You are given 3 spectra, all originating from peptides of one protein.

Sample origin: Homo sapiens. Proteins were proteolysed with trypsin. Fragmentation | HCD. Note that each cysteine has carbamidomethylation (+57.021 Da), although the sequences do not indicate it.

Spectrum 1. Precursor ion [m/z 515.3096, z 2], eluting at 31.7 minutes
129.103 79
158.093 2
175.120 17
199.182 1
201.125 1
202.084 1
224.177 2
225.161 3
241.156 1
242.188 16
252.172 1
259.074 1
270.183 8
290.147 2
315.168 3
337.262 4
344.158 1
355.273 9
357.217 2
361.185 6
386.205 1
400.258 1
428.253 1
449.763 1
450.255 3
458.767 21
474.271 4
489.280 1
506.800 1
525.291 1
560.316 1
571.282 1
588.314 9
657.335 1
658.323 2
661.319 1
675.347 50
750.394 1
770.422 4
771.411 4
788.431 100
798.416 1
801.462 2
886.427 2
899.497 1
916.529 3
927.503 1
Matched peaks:
| m/z | ion |
|---|---|
| 175.120 | y1 +R |
| 290.147 | y2 +D |
| 361.185 | y3 +A |
| 474.271 | y4 +I |
| 588.314 | y5 +N |
| 675.347 | y6 +S |
| 788.431 | y7 +L |
| 916.529 | y8 +K |
| 458.767 | y8++ |
| 242.188 | b2 +LK |
| 355.273 | b3 +L |
| 428.253 | b8++ |
| 158.093 | y1-NH3 |
| 344.158 | y3-NH3 |
| 571.282 | y5-NH3 |
| 657.335 | y6-H2O |
| 658.323 | y6-NH3 |
| 770.422 | y7-H2O |
| 771.411 | y7-NH3 |
| 386.205 | y7-NH3++ |
| 899.497 | y8-NH3 |
| 449.763 | y8-H2O++ |
| 450.255 | y8-NH3++ |
| 224.177 | b2-H2O |
| 225.161 | b2-NH3 |
| 337.262 | b3-H2O |
| 506.800 | parent-NH3++ |
| 201.125 | int. LS |
| 202.084 | int. SN |
| 315.168 | int. LSN |
Possible identities:
1. LKLSNIADR, 0.99

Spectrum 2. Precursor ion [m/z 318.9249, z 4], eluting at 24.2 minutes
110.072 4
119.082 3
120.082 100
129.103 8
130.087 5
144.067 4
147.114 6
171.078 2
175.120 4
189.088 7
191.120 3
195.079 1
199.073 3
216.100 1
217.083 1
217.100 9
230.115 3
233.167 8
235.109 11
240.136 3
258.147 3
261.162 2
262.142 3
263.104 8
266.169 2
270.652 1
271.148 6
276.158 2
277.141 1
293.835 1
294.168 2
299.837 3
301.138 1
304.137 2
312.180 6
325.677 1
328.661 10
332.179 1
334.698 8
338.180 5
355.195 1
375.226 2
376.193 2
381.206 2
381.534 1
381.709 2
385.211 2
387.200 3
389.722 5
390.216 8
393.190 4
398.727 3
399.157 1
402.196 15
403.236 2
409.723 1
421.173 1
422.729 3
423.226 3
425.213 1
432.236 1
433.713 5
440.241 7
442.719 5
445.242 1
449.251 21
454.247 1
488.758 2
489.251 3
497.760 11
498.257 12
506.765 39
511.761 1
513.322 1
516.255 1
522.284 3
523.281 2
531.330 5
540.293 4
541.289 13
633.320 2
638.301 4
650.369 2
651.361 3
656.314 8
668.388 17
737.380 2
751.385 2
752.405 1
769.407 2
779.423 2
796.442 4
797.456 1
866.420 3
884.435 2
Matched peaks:
| m/z | ion |
|---|---|
| 147.114 | y1 +K |
| 276.158 | y2 +E |
| 375.226 | y3 +V |
| 531.330 | y4 +R |
| 266.169 | y4++ |
| 668.388 | y5 +H |
| 334.698 | y5++ |
| 796.442 | y6 +Q |
| 398.727 | y6++ |
| 449.251 | y7++ +T |
| 299.837 | y7+++ |
| 506.765 | y8++ +D |
| 338.180 | y8+++ |
| 387.200 | y9+++ +F |
| 261.162 | b2 +LF |
| 376.193 | b3 +D |
| 129.103 | y1-H2O |
| 130.087 | y1-NH3 |
| 258.147 | y2-H2O |
| 513.322 | y4-H2O |
| 651.361 | y5-NH3 |
| 779.423 | y6-NH3 |
| 389.722 | y6-H2O++ |
| 390.216 | y6-NH3++ |
| 440.241 | y7-H2O++ |
| 497.760 | y8-H2O++ |
| 498.257 | y8-NH3++ |
| 233.167 | a2 |
| 189.088 | int. DT-CO |
| 199.073 | int. DT-H2O |
| 217.083 | int. DT |
| 230.115 | int. TQ |
| 235.109 | int. FD-CO |
| 263.104 | int. FD |
| 294.168 | int. HR |
| 522.284 | int. HRVE |
| 110.072 | H immonium |
| 120.082 | F immonium |
Possible identities:
1. LFDTQHRVEK, 0.99

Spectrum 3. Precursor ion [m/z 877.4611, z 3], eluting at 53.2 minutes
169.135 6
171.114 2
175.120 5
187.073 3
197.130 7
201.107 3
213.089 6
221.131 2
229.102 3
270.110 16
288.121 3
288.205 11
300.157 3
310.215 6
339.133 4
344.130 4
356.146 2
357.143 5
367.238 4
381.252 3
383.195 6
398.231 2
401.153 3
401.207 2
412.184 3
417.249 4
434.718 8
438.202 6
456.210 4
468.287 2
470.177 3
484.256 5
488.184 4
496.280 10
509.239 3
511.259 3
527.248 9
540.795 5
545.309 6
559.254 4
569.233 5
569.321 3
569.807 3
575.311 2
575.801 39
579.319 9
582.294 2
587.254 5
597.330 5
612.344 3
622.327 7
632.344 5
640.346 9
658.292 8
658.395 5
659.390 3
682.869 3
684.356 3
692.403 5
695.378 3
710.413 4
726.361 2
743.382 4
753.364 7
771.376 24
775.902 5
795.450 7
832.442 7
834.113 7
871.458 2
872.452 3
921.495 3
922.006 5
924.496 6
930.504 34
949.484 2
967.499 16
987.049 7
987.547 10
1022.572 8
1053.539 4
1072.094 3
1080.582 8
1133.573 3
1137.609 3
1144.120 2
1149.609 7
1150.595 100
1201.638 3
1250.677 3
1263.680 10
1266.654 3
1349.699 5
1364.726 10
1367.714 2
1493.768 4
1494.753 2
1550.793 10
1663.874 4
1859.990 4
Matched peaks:
| m/z | ion |
|---|---|
| 175.120 | y1 +R |
| 288.205 | y2 +L |
| 417.249 | y3 +E |
| 545.309 | y4 +Q |
| 658.395 | y5 +L |
| 795.450 | y6 +H |
| 398.231 | y6++ |
| 924.496 | y7 +Q(+0.98) |
| 1053.539 | y8 +E |
| 1150.595 | y9 +P |
| 575.801 | y9++ |
| 1263.680 | y10 +L |
| 632.344 | y10++ |
| 1364.726 | y11 +T |
| 682.869 | y11++ |
| 1493.768 | y12 +E |
| 1550.793 | y13 +G |
| 775.902 | y13++ |
| 1663.874 | y14 +L |
| 832.442 | y14++ |
| 1859.990 | y16 +PV |
| 930.504 | y16++ |
| 987.049 | y17++ +L |
| 1022.572 | y18++ +A |
| 1072.094 | y19++ +V |
| 1144.120 | y21++ +GS |
| 1201.638 | y22++ +D |
| 229.102 | b2 +MP |
| 344.130 | b3 +D |
| 401.153 | b4 +G |
| 488.184 | b5 +S |
| 587.254 | b6 +V |
| 658.292 | b7 +A |
| 771.376 | b8 +L |
| 967.499 | b10 +PV |
| 1080.582 | b11 +L |
| 1137.609 | b12 +G |
| 1266.654 | b13 +E |
| 1133.573 | y9-NH3 |
| 921.495 | y16-H2O++ |
| 470.177 | b5-H2O |
| 753.364 | b8-H2O |
| 949.484 | b10-H2O |
| 1349.699 | b14-H2O |
| 201.107 | a2 |
| 743.382 | a8 |
| 871.458 | parent-H2O+++ |
| 169.135 | int. PV-CO |
| 171.114 | int. VA |
| 187.073 | int. GE |
| 197.130 | int. PV |
| 213.089 | int. PD |
| 270.110 | int. PDG |
| 288.121 | int. GET |
| 300.157 | int. LGE |
| 310.215 | int. LPV |
| 356.146 | int. PEQ(+0.98) |
| 357.143 | int. PDGS |
| 367.238 | int. PVLG |
| 381.252 | int. VALP |
| 401.207 | int. LGET |
| 456.210 | int. PDGSV |
| 496.280 | int. PVLGE |
| 509.239 | int. EQ(+0.98)HL |
| 527.248 | int. PDGSVA |
| 597.330 | int. PVLGET |
| 987.547 | y17++ isotope |
Possible identities:
1. MPDGSVALPVLGETLPEQ(+0.98)HLQELR, 0.95

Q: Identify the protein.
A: tRNA wybutosine-synthesizing protein 2 homolog (TRMT12, Q53H54).

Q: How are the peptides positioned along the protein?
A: LFDTQHRVEK (42-51), MPDGSVALPVLGETLPEQHLQELR (52-75), LKLSNIADR (297-305).

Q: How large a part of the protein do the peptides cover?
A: They account for 43 of the protein's 448 residues (10%).